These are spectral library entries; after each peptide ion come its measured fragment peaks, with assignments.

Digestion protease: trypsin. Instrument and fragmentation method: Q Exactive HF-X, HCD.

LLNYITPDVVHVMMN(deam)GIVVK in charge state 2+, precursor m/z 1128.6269
129.104 11 y1-H2O
130.088 9 y1-NH3
133.088 9
136.078 9 Imm-Y
147.115 21 y1
199.183 23 a2
215.143 9 int IT
227.179 34 b2
228.137 11 int LN
246.185 30 y2
250.122 31 int NY-CO
261.128 8
278.118 31 int NY
300.932 14
341.223 100 b3
342.181 8
345.257 18 y3
391.203 51 int LNY
419.195 8
459.264 13
474.239 11
476.293 67 a4
487.255 14
492.249 15 int NYIT
504.288 96 b4
515.361 43 y5
572.354 12
587.326 21
588.315 11
589.384 20
600.346 8 b5-NH3
605.336 15
617.377 21 b5
630.391 33 y6
647.364 10 int PDVVHV
700.421 9
701.403 12 b6-NH3
718.426 20 b6
748.419 8 b13++
761.432 13 y7
769.916 25 y14++
778.397 8
820.441 25 y15++
877.488 9
892.474 34 y8
909.438 9
959.017 10
991.545 16 y9
1015.534 16 y18++
1024.470 16
1119.618 9 precursor-H2O++
1120.129 14 precursor-H2O++ isotope
1120.598 9
1125.530 9
1130.600 9
1194.585 8
1227.675 17 y11
1228.662 9
1293.664 8
1364.779 9 b12
1394.685 7
1538.829 91 y14
1639.875 53 y15
1752.986 12
Certainty: 99%

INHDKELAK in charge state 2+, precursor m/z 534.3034
110.073 42 Imm-H
129.104 78 y1-H2O
130.088 43 y1-NH3
136.078 16
147.115 85 y1
159.079 17
167.095 15
173.131 13
178.064 15
183.116 16
195.091 58
200.142 16 a2
204.137 16
208.111 21
211.111 14 b2-NH3
218.153 39 y2
228.137 19 b2
235.122 15
242.117 12
252.113 10 int NH
253.097 12 int HD
260.127 11
274.191 17
315.207 21
319.166 15
324.136 12
331.239 17 y3
365.199 15 b3
411.733 13 y7-H2O++
420.738 100 y7++
446.732 20
447.252 11
461.243 10
469.248 39 y8-NH3++
475.242 10
477.761 88 y8++
480.227 17 b4
485.241 19
516.769 19
517.282 13
525.303 14 precursor-H2O++
525.790 70 precursor-NH3++
562.253 11
588.380 21 y5
633.294 22
646.350 14
694.360 16
703.412 29 y6
710.350 44
719.356 11 b6-H2O
732.363 13
737.368 12 b6
744.398 12
751.350 13
795.368 12
808.402 10
809.419 17
831.414 10
832.416 18
840.468 44 y7
850.441 16
861.445 17
873.444 28
921.495 17 b8
Certainty: 99%

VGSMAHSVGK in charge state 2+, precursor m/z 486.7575
102.057 32
110.073 9 Imm-H
120.083 25
129.068 8
129.104 100 a2
130.088 36 y1-NH3
136.078 27
143.120 13
147.115 70 y1
157.099 20 b2
175.122 13
183.115 9
197.131 46
201.126 8
204.137 23 y2
209.094 9
215.142 58
218.153 12
223.111 16
225.126 20
226.122 58 b3-H2O
242.154 8
243.136 16
244.133 11 b3
246.185 21
251.106 9
260.201 25
261.159 11
289.166 17
301.653 41
312.162 8
339.206 12
340.212 27
341.224 10
373.214 22 y4-NH3
390.240 13 y4
408.711 13 y8++
437.223 25 y9++
455.269 9
455.764 54
469.320 22
470.305 30
478.246 9 precursor-NH3++
505.244 23
511.259 9
512.260 9
527.301 16 y5
531.322 12
533.303 9
558.370 9
559.372 12
598.341 21 y6
602.297 96
625.348 8
658.377 15
659.418 10
660.421 20
713.329 11
731.339 25
816.413 12 y8
828.491 8
844.408 21
870.525 47
873.437 34 y9
Certainty: 99%

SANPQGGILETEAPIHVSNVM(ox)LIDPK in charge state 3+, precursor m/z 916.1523
110.073 5 Imm-H
115.089 5
129.104 9 y1-H2O
131.083 11 a2
133.088 9
136.078 7
147.115 7 y1
159.079 13 b2
226.122 22 int PQ
226.158 8 y2-H2O
227.180 5 int IL
244.169 100 y2
262.121 4
273.123 9 b3
283.145 4 int ANP
300.943 6
340.166 9 int NPQ
345.220 4
359.198 9 y3
390.249 4
392.190 4
453.253 7 int PQGGI
472.294 14
475.223 5
481.212 6 b5-NH3
504.253 5
566.336 4 int PQGGIL
607.281 5
634.848 5 y11++
672.361 6
695.382 5
719.380 4
721.893 4
725.371 5 b8
739.919 8 y13++
775.435 10 y14++
804.117 6
819.774 7
825.450 42 y23+++
863.458 5 y24+++
890.481 8 y16++
955.000 5 y17++
960.965 8
996.525 4
1011.547 13 y18++
1032.555 8 y9
1068.590 5
1078.073 13
1084.089 4
1093.123 5
1096.598 4 y20++
1100.481 5
1116.094 20
1117.077 9
1125.113 18 y21++
1131.634 4 y10
1191.495 8
1205.666 5 y23-CH4SO++
1206.665 6
1213.561 8
1235.662 4
1237.675 11 y23++
1268.672 4
1478.836 5 y13
Certainty: 99%